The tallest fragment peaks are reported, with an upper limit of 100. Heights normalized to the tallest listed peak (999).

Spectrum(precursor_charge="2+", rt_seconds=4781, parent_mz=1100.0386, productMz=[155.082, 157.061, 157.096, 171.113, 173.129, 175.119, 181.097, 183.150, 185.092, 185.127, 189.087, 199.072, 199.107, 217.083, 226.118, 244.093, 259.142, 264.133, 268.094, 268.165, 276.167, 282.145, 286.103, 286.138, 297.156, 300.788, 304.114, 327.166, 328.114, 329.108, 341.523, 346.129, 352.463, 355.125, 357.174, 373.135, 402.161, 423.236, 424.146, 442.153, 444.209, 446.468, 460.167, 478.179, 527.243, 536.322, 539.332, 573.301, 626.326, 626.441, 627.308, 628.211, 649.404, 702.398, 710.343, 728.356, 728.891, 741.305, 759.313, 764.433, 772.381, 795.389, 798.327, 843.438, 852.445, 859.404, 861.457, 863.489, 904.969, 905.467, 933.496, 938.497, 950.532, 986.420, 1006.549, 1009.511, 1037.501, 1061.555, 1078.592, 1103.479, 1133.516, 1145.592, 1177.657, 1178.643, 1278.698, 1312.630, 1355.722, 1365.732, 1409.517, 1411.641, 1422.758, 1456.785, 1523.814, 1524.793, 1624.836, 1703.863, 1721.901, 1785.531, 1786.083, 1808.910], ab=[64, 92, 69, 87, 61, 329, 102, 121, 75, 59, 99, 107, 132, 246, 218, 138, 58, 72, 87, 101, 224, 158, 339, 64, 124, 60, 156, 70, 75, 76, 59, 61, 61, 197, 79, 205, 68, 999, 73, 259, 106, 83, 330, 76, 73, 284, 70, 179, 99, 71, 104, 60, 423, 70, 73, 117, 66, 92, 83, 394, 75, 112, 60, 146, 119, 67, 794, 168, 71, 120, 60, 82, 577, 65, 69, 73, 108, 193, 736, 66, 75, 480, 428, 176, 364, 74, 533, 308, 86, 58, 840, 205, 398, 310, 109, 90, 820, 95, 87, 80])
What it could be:
1. DTSSSPTTGSTVQSVDLIFTR (confidence 99%)
PTMs: none; Bond coverage: 19 of 20; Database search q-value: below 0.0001; Species: Homo sapiens; Precursor neutral mass: 2198.063 Da; Stretches of unproven order: D1-T2
Explained peaks: {"y(1)": 175.119, "y(2)": 276.167, "y(3)": 423.236, "y(4)": 536.322, "y(5)": 649.404, "y(6)": 764.433, "y(7)": 863.489, "y(8)": 950.532, "y(9)": 1078.592, "y(10)": 1177.657, "y(11)": 1278.698, "y(12)": 1365.732, "y(13)": 1422.758, "y(14)": 1523.814, "y(15)": 1624.836, "y(16)": 1721.901, "y(16)++": 861.457, "y(17)": 1808.910, "y(17)++": 904.969, "b(2)": 217.083, "b(3)": 304.114, "b(5)": 478.179, "y(2)-NH3": 259.142, "y(8)-NH3": 933.496, "y(9)-NH3": 1061.555, "y(16)-H2O++": 852.445, "b(2)-H2O": 199.072, "b(3)-H2O": 286.103, "b(4)-H2O": 373.135, "b(5)-H2O": 460.167, "b(8)-H2O": 759.313, "b(12)-H2O": 1103.479, "a(2)": 189.087, "int. SP-CO": 157.096, "int. PT-CO": 171.113, "int. PT-H2O": 181.097, "int. SP": 185.092, "int. PT": 199.107, "int. SPT": 286.138, "int. PTTG": 357.174, "int. PTTGS": 444.209, "y(17)++ isotope": 905.467}

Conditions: Species: Homo sapiens. The study asks which proteins interact with the previously uncharacterised protein CYYR1. HEK293 cells were transfected with GFP-CYYR1 or GFP alone, and lysates were purified on GFP-Trap resin and compared by label-free quantitative proteomics, with five biological replicates per condition. GFP-Trap pull-down from transfected HEK293 lysates, on-bead trypsin/LysC digestion, C18 StageTip desalting; nanoLC (50 cm C18, 91 min gradient) on Q Exactive HF-X, data-dependent top-20 HCD, label-free quantification. Experimental condition: strain: HEK293; material: cell lysate; extract: GFP-Trap affinity pull-down. The digest was prepared with trypsin. MS2 spectra: HCD, acquired on Q Exactive HF-X.